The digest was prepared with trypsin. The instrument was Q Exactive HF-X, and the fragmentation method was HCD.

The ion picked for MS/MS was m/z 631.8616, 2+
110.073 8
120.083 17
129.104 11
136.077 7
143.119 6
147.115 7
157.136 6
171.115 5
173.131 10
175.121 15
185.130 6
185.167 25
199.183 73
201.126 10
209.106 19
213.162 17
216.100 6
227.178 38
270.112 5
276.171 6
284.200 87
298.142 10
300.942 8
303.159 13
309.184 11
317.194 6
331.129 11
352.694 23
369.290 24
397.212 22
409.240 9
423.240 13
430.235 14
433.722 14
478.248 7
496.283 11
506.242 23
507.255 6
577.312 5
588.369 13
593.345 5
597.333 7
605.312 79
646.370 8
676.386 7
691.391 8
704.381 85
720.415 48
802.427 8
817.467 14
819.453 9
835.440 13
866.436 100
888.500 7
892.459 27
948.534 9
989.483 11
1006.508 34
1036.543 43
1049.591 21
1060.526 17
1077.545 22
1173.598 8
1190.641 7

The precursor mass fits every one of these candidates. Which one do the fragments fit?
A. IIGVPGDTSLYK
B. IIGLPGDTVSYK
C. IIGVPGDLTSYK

B; IIGLPGDTVSYK.

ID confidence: very strong
Fragment ions:
ion	m/z
y1-H2O	129.104
Imm-Y	136.077
y1	147.115
a2	199.183
b2	227.178
internal PGD	270.112
b3	284.200
y3	397.212
y8++	433.722
y4	496.283
y5	597.333
y8	866.436
y10	1036.543